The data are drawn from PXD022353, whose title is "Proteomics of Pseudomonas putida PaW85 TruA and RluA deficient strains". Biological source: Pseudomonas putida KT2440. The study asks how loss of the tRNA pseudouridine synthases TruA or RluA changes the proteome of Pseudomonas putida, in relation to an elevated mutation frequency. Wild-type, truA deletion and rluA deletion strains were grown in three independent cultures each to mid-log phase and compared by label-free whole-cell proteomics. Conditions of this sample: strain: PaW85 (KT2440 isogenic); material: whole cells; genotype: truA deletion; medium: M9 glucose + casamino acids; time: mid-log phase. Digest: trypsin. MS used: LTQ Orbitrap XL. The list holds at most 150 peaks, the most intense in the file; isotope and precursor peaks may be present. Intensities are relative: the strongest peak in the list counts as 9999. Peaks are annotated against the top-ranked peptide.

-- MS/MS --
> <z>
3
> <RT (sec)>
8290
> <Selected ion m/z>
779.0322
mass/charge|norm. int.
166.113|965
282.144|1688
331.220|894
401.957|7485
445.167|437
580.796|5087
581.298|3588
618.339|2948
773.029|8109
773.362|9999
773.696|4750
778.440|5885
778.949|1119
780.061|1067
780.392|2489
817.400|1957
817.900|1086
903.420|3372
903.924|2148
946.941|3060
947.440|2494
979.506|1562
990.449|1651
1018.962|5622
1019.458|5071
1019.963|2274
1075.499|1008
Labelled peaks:
331.220  y2 +RR
166.113  y2^2
817.400  y13^2
903.420  y15^2 +GD
946.941  y16^2 +S
990.449  y17^2 +S
1018.962  y18^2 +G
1075.499  y19^2 +L
282.144  b3-17
773.029  precursor-18^3
773.362  precursor-18^3 M+1
773.696  precursor-18^3 M+2
817.900  y13^2 M+1
903.924  y15^2 M+1
947.440  y16^2 M+1
1019.458  y18^2 M+1
1019.963  y18^2 M+2
Leading candidate: QGLGSSGDQQLQAVWC[+57.0215]SSDRR (confidence 0.90)
Elemental formula: C94H151N33O35S | Calculated monoisotopic mass: 2334.0771 Da | Mass error: -1.0 ppm | Matched intensity: 64% | Cleavages seen: 7 of 20 | Species: Pseudomonas putida